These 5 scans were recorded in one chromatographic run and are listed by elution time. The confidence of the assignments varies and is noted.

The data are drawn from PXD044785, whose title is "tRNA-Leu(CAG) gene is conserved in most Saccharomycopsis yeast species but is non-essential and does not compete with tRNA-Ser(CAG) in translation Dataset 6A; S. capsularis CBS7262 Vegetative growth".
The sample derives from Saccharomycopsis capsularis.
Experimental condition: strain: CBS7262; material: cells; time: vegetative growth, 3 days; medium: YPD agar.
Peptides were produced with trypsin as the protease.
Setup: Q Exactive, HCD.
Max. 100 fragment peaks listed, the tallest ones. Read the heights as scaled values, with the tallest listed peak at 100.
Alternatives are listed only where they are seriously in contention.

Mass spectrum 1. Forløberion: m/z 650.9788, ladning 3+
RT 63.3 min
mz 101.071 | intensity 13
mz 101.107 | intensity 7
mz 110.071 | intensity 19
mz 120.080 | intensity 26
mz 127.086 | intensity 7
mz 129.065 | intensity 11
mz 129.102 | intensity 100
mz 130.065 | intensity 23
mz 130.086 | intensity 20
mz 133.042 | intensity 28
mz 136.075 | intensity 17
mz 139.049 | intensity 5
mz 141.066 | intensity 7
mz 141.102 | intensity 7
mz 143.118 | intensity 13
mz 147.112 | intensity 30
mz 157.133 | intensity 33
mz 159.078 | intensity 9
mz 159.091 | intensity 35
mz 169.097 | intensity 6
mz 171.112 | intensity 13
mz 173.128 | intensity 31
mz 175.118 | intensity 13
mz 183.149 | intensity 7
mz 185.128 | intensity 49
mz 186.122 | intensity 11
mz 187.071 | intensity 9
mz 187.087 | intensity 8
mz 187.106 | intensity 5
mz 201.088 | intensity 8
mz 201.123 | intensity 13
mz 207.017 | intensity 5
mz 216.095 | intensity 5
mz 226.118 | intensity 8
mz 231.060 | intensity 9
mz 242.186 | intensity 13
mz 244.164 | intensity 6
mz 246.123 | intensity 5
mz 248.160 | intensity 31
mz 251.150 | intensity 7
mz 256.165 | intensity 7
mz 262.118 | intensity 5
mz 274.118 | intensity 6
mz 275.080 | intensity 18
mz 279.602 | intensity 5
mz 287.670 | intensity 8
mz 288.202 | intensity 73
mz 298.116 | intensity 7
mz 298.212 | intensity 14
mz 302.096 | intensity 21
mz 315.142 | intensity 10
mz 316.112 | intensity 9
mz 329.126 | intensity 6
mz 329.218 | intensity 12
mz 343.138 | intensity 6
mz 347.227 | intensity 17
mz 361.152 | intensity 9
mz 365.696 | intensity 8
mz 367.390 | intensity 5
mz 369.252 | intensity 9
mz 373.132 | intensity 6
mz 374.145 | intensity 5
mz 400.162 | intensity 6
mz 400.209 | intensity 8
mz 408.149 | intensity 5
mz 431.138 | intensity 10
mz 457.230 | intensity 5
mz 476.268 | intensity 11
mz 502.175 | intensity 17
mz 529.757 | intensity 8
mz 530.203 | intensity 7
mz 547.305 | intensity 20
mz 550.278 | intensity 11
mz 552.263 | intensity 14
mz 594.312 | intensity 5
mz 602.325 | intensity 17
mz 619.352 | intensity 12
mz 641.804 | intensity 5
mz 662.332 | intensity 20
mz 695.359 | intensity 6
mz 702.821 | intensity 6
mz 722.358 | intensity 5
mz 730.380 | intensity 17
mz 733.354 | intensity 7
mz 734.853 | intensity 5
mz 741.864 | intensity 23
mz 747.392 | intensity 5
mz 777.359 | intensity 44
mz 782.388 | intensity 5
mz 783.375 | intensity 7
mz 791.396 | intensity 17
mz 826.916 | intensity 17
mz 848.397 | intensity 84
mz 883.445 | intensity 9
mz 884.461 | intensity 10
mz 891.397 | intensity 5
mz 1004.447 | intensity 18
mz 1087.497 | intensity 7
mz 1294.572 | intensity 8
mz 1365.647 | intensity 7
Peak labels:
- y1, 147.112
- y2, 248.160
- y3, 347.227
- y4, 476.268
- y5, 547.305
- y6, 662.332
- y7, 777.359
- y8, 848.397
- b2, 242.186
- b3, 329.218
- b5, 602.325
- b6, 730.380
- b6²⁺, 365.696
- b8, 1004.447
- b9²⁺, 552.263
- b12²⁺, 702.821
- y1-H2O, 129.102
- y1-NH3, 130.086
- a1, 101.107
- int. ADD, 302.096
- int. DAE, 316.112
- int. SSW-H2O, 343.138
- int. SSW, 361.152
- int. ADDA, 373.132
- int. C(+57.02)NV, 374.145
- int. DDAE, 431.138
- imm. Q, 101.071
- imm. C(cam), 133.042
- imm. W, 159.091
First choice: KISSWQC(+57.02)NVADDAEVTK (confidence 99%)
Mass error: -0.4 ppm
Intensity explained: 44%

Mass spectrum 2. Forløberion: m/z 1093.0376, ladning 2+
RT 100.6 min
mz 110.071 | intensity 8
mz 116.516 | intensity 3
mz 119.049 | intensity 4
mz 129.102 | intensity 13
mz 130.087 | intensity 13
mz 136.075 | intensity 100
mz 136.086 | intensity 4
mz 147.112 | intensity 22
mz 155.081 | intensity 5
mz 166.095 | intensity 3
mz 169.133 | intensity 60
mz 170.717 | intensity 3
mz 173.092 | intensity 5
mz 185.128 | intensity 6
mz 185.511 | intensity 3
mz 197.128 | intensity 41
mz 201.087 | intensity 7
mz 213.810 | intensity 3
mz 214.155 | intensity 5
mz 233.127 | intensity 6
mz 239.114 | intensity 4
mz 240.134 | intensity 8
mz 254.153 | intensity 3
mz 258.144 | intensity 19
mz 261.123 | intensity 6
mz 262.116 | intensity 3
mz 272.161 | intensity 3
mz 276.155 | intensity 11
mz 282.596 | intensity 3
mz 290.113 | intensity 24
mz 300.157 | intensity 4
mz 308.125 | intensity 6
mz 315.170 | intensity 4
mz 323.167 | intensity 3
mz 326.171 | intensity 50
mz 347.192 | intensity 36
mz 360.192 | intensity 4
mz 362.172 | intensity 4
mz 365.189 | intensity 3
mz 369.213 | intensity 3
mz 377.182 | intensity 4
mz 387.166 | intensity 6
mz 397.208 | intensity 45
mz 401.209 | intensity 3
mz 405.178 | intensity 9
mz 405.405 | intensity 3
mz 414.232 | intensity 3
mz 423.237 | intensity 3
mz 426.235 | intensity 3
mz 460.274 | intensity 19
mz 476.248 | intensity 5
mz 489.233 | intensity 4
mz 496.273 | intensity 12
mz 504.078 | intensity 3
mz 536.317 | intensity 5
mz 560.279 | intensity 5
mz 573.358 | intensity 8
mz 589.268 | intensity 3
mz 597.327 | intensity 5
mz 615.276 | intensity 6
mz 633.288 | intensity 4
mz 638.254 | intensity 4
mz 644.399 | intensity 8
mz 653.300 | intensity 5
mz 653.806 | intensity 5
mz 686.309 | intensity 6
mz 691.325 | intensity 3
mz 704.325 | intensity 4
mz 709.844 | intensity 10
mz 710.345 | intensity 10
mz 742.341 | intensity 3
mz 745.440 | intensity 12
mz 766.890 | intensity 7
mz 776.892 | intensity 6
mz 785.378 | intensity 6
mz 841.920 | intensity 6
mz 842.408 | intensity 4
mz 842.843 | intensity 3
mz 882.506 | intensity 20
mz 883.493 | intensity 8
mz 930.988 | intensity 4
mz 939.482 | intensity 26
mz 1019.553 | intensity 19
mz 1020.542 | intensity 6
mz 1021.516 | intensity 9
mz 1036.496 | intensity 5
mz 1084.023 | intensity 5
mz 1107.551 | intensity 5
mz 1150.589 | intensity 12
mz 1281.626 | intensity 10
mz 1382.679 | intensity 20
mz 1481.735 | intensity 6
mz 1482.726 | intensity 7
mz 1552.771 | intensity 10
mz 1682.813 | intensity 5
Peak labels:
- y1, 147.112
- y2, 276.155
- y3, 347.192
- y4, 460.274
- y5, 573.358
- y6, 644.399
- y7, 745.440
- y8, 882.506
- y9, 1019.553
- y10, 1150.589
- y11, 1281.626
- y12, 1382.679
- y13, 1481.735
- y14, 1552.771
- y14²⁺, 776.892
- b5, 633.288
- b6, 704.325
- y1-H2O, 129.102
- y1-NH3, 130.087
- y2-H2O, 258.144
- b5-H2O, 615.276
- b6-H2O, 686.309
- b7-H2O, 785.378
- precursor-H2O²⁺, 1084.023
- int. TA-H2O, 155.081
- int. TA, 173.092
- int. AL, 185.128
- int. EA, 201.087
- int. HT, 239.114
- int. AVT, 272.161
- imm. H, 110.071
- imm. Y, 136.075
- y13 iso1, 1482.726
First choice: NYP(+15.99)IEAVTMMHHTALLAEK (confidence 99%)
Mass error: -4.6 ppm
Intensity explained: 46%

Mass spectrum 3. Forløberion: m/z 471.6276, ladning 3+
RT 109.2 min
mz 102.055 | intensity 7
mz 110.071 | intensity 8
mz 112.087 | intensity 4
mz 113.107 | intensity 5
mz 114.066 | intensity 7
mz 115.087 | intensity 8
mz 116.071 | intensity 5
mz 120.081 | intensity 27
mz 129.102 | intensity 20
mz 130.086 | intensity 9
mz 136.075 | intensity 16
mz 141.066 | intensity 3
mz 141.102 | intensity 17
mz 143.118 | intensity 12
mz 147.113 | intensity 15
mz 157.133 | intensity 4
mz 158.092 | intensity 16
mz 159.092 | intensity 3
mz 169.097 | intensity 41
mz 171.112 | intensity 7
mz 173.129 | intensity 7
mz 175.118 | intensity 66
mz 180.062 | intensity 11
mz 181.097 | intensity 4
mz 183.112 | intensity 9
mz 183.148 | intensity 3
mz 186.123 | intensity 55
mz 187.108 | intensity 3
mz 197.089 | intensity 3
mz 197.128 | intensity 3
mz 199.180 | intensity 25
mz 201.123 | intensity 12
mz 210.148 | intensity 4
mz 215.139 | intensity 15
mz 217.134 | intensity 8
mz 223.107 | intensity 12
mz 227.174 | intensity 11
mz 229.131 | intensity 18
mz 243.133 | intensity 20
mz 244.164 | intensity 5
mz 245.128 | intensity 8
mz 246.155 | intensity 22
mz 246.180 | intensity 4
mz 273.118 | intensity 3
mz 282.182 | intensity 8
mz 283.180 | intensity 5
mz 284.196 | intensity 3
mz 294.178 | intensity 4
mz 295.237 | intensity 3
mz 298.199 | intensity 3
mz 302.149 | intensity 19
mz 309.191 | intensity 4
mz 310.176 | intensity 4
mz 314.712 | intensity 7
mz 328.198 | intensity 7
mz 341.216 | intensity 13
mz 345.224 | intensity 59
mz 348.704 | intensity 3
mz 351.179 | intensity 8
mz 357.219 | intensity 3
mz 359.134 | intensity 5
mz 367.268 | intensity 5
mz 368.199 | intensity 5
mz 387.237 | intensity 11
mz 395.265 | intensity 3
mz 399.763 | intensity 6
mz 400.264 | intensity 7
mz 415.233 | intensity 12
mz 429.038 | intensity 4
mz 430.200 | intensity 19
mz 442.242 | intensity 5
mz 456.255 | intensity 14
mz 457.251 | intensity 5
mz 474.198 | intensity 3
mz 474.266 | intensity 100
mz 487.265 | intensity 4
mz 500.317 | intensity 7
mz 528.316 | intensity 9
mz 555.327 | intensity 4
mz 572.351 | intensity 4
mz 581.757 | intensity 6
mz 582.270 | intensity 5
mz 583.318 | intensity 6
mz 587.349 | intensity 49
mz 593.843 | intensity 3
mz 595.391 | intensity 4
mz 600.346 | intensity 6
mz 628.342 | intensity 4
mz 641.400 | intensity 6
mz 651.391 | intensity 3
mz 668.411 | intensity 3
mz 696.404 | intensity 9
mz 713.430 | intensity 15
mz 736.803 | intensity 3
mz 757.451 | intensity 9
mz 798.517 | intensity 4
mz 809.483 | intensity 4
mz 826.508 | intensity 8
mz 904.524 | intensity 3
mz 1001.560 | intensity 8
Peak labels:
- y1, 175.118
- y2, 246.155
- y3, 345.224
- y4, 474.266
- y5, 587.349
- y5²⁺, 294.178
- y7, 757.451
- y8, 904.524
- y10²⁺, 593.843
- b2, 227.174
- b6, 713.430
- b6²⁺, 357.219
- b7, 826.508
- y1-NH3, 158.092
- y2-NH3, 229.131
- y3-NH3, 328.198
- y4-H2O, 456.255
- b3-NH3, 395.265
- b6-NH3, 696.404
- b6-NH3²⁺, 348.704
- b7-NH3, 809.483
- a2, 199.180
- a7, 798.517
- int. GI-CO, 143.118
- int. GI, 171.112
- int. LE-CO, 215.139
- int. PF-CO, 217.134
- int. LE, 243.133
- int. PF, 245.128
- int. GIL, 284.196
- int. PFG, 302.149
- int. PFGI, 415.233
- int. K(+57.02)PFG, 487.265
- int. PFGIL, 528.316
- imm. E, 102.055
- imm. R-NH3, 112.087
- imm. F, 120.081
First choice: LIK(+57.02)PFGILEVAR (confidence 75%)

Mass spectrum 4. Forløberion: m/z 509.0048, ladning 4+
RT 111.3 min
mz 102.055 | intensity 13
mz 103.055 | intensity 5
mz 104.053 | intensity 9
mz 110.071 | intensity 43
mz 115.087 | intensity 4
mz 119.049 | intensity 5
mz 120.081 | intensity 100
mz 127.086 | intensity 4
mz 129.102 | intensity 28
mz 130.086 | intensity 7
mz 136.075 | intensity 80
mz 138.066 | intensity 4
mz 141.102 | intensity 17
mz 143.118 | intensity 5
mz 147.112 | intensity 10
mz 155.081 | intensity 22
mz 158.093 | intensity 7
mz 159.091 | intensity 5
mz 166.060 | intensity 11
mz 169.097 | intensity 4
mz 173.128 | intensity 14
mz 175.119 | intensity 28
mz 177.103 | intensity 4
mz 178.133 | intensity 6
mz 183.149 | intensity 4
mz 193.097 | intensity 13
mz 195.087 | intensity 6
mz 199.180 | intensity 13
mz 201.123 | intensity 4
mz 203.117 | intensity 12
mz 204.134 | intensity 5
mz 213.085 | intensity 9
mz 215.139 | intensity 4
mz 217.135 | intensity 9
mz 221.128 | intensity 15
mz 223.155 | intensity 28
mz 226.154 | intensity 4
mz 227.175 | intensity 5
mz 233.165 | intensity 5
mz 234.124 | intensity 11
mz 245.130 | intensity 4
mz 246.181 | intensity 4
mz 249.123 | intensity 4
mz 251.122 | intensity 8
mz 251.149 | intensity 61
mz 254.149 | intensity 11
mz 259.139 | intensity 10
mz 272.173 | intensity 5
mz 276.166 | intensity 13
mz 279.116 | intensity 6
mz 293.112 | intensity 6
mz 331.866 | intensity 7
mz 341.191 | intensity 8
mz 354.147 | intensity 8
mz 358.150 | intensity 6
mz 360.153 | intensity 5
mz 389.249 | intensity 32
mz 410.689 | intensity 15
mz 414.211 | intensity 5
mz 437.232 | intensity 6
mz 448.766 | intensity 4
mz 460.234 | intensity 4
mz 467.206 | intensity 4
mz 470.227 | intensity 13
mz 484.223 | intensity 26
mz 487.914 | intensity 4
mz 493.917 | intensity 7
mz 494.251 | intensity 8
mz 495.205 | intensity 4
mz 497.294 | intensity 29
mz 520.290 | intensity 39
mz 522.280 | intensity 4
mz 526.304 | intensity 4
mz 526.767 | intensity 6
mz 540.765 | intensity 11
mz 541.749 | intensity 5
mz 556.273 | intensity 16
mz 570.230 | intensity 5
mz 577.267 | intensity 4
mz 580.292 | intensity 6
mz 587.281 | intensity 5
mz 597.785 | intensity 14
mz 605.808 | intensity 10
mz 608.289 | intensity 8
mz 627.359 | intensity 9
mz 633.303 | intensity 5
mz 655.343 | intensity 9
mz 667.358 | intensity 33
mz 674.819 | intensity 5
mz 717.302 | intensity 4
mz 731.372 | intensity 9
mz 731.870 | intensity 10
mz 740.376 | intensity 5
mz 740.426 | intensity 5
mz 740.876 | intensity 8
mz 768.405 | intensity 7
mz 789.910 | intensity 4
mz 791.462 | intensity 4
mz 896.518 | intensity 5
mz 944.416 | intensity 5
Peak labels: no assignments
First choice: no reliable match

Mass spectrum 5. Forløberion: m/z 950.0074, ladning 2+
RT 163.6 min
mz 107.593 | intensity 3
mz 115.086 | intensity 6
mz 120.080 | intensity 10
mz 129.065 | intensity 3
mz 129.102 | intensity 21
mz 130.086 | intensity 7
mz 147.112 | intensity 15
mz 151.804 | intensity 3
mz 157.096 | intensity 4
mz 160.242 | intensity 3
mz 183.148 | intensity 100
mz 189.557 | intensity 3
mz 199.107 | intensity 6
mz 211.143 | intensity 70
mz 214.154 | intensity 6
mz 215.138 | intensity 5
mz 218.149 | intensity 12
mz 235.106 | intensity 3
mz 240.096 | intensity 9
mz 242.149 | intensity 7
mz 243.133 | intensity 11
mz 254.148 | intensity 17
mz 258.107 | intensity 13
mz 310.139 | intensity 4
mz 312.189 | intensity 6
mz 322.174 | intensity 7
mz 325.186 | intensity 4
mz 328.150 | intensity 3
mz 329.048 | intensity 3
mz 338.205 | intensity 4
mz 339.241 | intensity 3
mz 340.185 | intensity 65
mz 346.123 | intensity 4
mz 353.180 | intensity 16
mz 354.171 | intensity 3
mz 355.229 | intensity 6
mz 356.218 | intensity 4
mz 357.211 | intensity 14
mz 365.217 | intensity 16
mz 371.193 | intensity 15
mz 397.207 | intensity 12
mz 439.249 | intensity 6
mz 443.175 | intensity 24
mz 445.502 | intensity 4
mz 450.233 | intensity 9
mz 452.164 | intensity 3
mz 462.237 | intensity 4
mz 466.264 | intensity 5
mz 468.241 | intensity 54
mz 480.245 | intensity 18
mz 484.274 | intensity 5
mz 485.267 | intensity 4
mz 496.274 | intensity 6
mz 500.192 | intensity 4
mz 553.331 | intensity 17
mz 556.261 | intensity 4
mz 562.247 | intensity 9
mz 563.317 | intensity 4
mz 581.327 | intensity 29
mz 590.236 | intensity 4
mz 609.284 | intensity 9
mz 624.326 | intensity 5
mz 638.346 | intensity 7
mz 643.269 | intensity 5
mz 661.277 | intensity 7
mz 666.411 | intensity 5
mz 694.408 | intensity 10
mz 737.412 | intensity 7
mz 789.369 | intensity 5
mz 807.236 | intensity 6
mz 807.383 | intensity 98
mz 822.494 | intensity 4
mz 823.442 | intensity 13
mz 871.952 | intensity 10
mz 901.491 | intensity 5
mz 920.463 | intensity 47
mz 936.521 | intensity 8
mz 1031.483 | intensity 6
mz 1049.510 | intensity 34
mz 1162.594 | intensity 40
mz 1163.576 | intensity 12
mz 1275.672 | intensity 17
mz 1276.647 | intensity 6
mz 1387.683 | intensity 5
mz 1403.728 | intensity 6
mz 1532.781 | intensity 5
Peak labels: no assignments
First choice: not identified